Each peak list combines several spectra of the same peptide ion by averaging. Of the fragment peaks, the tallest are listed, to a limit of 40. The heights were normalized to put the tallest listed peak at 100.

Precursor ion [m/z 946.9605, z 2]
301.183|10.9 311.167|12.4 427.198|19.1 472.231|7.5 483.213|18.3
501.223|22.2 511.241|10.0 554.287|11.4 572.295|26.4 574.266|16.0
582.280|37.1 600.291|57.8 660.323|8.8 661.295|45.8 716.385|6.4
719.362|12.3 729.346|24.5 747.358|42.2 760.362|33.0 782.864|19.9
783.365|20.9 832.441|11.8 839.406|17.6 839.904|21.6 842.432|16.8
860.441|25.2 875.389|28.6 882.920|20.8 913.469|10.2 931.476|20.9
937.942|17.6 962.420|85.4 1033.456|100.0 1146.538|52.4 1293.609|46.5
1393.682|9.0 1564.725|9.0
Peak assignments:
* 311.167 = b4-H2O
* 427.198 = y3
* 483.213 = b6-H2O
* 501.223 = b6
* 572.295 = a7
* 574.266 = y4
* 582.280 = b7-H2O
* 600.291 = b7
* 661.295 = y5
* 719.362 = a8
* 729.346 = b8-H2O
* 747.358 = b8
* 760.362 = y6
* 782.864 = y14++
* 783.365 = y14++ iso1
* 832.441 = a9
* 839.406 = y15++
* 839.904 = y15++ iso1
* 842.432 = b9-H2O
* 860.441 = b9
* 875.389 = y7
* 882.920 = y16++
* 913.469 = b10-H2O
* 931.476 = b10
* 937.942 = precursor-H2O++
* 962.420 = y8
* 1033.456 = y9
* 1146.538 = y10
* 1293.609 = y11
* 1564.725 = y14
Proposed sequence: GASIGDVFLASDVSFHDR [0.99]
Elemental formula: C83H125N23O28; Calculated mass: 1891.9064 Da; Cleavages seen: 13 of 17; Residues whose order the peaks leave open: G1-A2, G5-D6, H16-R18

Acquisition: The biological source of the sample is Zea mays. Fragmentation technique: CID.